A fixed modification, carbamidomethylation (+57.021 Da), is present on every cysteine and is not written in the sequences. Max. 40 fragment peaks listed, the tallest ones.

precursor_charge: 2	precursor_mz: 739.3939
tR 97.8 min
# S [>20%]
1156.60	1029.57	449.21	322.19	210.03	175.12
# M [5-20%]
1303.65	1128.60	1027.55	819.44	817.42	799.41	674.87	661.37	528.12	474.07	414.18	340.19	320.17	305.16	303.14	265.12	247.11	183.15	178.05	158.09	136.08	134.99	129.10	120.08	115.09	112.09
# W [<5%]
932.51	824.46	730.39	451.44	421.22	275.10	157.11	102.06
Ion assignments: 322.19 y2 | 1029.57 y9 | 1156.60 b10 | 175.12 y1 | 449.21 b3 | 661.37 y5 | 136.08 imm(Y) | 112.09 imm(R-NH3) | 1027.55 b9 | 819.44 y7 | 265.12 a2 | 120.08 imm(F) | 305.16 y2-NH3 | 158.09 y1-NH3 | 674.87 y11^2 | 817.42 b7 | 1128.60 a10 | 799.41 b7-H2O | 320.17 internal-YR | 340.19 internal-PIE | 157.11 y1-H2O | 421.22 a3 | 730.39 precursor-H2O^2 | 932.51 y8 | 275.10 b2-H2O | 102.06 a1
Proposed peptide: EYRPLGTPIEFR
Assignment confidence: 99%
Mods: none
Calculated mass: 1476.7725 Da
Intensity explained: 78%
Bonds covered: 8 of 11
Source protein: Enoyl-CoA hydratase/isomerase domain-containing protein (LtaPh_3633800, A0A640KUU3)
Protein positions: 44-55
Neutral mass: 1476.773 Da
Order not fixed by the main ion series: Y2-R3, G6-T7, P8-I9

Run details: Species in the dataset: Leishmania tarentolae and Trypanosoma cruzi cruzi. Enzyme: trypsin. Instrument: Q Exactive.